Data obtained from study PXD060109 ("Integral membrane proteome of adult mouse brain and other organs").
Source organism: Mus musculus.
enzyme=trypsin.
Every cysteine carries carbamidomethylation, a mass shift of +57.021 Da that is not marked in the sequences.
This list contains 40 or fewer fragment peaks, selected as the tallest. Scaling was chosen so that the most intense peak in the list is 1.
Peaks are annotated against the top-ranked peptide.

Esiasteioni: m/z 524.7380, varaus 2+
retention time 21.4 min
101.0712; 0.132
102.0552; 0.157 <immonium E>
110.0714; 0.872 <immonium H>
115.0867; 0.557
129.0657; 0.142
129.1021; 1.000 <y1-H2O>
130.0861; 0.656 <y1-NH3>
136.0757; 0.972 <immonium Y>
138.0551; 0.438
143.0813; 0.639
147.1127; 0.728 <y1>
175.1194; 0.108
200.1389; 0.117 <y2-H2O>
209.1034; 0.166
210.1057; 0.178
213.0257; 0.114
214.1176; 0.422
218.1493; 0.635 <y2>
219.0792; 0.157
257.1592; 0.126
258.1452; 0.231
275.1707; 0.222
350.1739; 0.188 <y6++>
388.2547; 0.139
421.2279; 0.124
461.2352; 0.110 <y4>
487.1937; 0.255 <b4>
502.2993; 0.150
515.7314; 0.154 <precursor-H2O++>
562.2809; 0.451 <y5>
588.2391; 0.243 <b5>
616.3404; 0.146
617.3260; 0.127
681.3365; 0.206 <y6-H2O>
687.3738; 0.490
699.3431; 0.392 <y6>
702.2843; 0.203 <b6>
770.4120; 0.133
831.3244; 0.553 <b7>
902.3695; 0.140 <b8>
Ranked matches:
  (+27.99)-GTYHTNEAK (65%)
  GT(+27.99)YHTNEAK (15%)
The site of the modification is ambiguous.
Measured neutral mass: 1047.461 Da